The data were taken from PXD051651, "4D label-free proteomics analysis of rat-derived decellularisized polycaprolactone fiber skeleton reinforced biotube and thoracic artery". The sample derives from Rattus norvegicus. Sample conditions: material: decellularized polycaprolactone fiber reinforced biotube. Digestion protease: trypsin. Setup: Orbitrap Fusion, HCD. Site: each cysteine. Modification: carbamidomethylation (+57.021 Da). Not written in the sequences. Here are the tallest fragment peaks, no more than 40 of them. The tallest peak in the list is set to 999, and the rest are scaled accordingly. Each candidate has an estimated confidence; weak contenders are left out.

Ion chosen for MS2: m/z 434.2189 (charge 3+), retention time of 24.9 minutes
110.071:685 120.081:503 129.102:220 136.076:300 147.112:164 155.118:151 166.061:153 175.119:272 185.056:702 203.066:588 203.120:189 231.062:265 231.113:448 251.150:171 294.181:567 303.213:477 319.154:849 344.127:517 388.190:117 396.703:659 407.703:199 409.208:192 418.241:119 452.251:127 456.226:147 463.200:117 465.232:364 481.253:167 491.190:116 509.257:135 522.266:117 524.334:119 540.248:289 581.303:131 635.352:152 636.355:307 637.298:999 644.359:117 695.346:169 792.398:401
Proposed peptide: (-17.03)-QFIHPNYDKR
Match confidence: 0.99
Molecular formula: C60H85N17O16 | Calculated mass: 1299.6360 Da | Matched intensity: 38% | Backbone bonds with an ion: 7 of 9 | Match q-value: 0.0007 | Protein: Chymase (Cma1, P50339) | Organism: Rattus norvegicus | Order not fixed by the main ion series: Q1-I3
Peak identities: 110.071 is imm. H; 120.081 is imm. F; 136.076 is imm. Y; 175.119 is y_1; 231.113 is a_2; 303.213 is y_2; 388.190 is y_6-NH3(2+); 396.703 is y_6(2+); 418.241 is y_3; 456.226 is y_7-H2O(2+); 465.232 is y_7(2+); 581.303 is y_4; 695.346 is y_5; 792.398 is y_6